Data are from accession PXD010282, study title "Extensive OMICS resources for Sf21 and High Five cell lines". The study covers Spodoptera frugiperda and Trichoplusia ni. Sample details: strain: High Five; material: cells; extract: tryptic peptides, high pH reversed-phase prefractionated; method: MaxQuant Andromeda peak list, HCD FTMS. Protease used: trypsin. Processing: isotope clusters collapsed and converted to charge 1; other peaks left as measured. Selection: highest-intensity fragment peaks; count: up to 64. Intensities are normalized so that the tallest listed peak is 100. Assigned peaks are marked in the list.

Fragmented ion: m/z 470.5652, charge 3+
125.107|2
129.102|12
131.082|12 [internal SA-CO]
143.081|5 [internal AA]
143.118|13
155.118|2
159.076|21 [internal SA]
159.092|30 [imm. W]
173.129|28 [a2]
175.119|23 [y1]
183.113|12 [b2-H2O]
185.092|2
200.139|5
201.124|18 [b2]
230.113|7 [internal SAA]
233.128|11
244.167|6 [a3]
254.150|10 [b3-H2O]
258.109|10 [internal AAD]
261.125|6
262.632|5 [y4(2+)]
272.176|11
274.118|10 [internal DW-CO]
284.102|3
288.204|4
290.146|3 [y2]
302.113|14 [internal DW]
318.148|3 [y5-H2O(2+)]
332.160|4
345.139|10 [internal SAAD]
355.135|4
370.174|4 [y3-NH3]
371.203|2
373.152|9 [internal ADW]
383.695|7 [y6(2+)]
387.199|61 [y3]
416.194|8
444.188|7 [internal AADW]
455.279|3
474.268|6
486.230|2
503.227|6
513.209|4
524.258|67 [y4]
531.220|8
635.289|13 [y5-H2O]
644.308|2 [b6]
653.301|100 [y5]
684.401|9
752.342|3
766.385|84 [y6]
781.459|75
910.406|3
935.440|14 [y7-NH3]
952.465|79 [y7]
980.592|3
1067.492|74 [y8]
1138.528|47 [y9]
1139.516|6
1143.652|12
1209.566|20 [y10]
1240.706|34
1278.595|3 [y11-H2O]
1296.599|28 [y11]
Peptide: LSAADWIEHPDR
How sure: 99%
Mods: none; Monoisotopic mass: 1408.6735 Da; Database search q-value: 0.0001; Organism: Trichoplusia ni; Order not shown by the fragments: none